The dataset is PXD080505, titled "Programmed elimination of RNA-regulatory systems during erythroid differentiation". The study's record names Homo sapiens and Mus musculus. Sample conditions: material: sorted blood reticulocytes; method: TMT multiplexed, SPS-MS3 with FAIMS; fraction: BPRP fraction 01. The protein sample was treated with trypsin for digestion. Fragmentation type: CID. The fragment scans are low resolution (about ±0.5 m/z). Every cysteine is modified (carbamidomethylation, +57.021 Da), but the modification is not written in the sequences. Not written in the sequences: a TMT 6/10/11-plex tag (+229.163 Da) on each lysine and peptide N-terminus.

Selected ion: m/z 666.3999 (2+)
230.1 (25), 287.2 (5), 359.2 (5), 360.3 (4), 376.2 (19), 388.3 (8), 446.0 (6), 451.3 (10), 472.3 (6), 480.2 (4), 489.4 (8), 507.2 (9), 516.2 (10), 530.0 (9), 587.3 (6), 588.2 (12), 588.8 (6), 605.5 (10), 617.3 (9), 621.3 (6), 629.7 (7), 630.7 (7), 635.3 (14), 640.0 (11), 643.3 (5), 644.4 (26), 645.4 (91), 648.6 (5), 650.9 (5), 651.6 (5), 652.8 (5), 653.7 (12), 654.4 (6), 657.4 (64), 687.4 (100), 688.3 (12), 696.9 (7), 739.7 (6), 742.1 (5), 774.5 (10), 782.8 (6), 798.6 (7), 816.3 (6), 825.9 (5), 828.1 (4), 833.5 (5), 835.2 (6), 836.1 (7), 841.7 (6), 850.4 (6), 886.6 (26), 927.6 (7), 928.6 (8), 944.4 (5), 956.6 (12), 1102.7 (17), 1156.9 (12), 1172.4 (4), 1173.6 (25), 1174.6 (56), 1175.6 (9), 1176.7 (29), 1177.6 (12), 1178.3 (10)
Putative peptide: GTQEPTLK
Confidence: 0.99
Modified residues: only the fixed ones
Molecular formula: C53[13C]8H104N12[15N]2O18
Matched intensity: 44%
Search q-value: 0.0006
Organism: Mus musculus
Order not fixed by the main ion series: P5-T6
Ion assignments: 376.2 [y1] | 489.4 [y2] | 687.4 [y4] | 816.3 [y5] | 944.4 [y6] | 287.2 [b1] | 388.3 [b2] | 516.2 [b3] | 645.4 [b4] | 956.6 [b7] | 359.2 [y1-NH3] | 472.3 [y2-NH3] | 798.6 [y5-H2O] | 927.6 [y6-NH3] | 617.3 [a4] | 928.6 [a7] | 657.4 [parent-H2O++] | 688.3 [y4 iso1]